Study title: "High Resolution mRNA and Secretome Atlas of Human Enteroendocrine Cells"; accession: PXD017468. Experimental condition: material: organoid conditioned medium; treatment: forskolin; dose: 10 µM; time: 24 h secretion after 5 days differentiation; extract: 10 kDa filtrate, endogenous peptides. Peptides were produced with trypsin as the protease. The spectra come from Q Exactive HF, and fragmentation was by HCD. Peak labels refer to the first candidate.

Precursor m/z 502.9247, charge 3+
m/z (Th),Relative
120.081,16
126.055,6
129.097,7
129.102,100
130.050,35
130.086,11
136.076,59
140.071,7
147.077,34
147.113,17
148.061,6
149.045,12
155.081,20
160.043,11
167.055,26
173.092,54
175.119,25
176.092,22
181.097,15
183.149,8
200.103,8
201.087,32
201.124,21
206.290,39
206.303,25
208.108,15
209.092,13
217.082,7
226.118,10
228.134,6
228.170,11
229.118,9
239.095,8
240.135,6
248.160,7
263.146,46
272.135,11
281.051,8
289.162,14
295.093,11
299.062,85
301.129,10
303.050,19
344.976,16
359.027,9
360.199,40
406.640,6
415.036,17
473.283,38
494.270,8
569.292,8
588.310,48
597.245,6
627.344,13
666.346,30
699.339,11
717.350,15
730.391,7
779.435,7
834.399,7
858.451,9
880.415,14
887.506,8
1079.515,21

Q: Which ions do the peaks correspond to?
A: 136.076 (Imm-Y), 173.092 (a2), 175.119 (y1), 201.087 (b2), 272.135 (y2-NH3), 289.162 (y2), 360.199 (y3), 473.283 (y4), 588.310 (y5), 627.344 (b6), 699.339 (y6-H2O), 717.350 (y6), 880.415 (y7), 1079.515 (y9)

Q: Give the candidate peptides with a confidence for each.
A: AEVKAQYEDIANR (99%)

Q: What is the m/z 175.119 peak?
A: The ion observed at m/z 175.119 is y1. It represents the last residue (R), charge 1+.

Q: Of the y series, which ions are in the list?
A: y1, y2, y3, y4, y5, y6, y7 and y9.

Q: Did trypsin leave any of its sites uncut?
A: The enzyme failed to cut after K4, giving a count of 1.